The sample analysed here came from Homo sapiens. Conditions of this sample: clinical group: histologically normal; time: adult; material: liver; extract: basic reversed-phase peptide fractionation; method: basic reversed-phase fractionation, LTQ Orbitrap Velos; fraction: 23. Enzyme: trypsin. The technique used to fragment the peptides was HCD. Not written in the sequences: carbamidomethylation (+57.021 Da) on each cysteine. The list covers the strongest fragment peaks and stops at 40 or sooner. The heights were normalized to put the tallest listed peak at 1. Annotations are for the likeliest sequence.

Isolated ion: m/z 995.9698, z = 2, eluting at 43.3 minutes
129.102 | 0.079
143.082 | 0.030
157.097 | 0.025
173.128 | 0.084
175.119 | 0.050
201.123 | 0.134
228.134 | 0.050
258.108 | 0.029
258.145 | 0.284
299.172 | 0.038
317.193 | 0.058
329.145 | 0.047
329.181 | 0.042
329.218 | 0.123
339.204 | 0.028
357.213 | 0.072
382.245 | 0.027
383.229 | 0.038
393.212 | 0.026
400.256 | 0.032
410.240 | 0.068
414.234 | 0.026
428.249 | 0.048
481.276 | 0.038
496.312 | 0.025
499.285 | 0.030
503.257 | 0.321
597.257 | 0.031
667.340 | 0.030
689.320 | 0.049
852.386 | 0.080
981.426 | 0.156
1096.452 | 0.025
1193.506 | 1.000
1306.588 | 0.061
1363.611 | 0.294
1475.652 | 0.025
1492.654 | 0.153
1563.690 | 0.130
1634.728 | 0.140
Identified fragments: {"175.119": "y1", "317.193": "y3", "503.257": "y5", "689.320": "y7", "852.386": "y8", "981.426": "y9", "1096.452": "y10", "1193.506": "y11", "597.257": "y11++", "1306.588": "y12", "1363.611": "y13", "1492.654": "y14", "1563.690": "y15", "1634.728": "y16", "201.123": "b2", "258.145": "b3", "357.213": "b4", "428.249": "b5", "499.285": "b6", "339.204": "b4-H2O", "410.240": "b5-H2O", "481.276": "b6-H2O", "667.340": "b8-H2O", "173.128": "a2", "329.218": "a4", "400.256": "a5", "129.102": "internal GV-CO", "143.082": "internal AA", "157.097": "internal GV", "228.134": "internal GVA", "258.108": "internal AEG", "299.172": "internal GVAA", "329.145": "internal AAEG"}
Hits:
1. SLGVAAEGLPDQ[Deamidated]YADGEAAR 99%
Molecular formula: C84H131N23O33
Calculated mass: 1989.9280 Da
Error: -1.5 ppm
Share of listed intensity explained: 95%
Bond coverage: 15 of 19
Protein: Glycine N-methyltransferase (GNMT, Q14749)
Location: 10-29
Residues the ladder does not order: S1-L2, A14-D15, G16-E17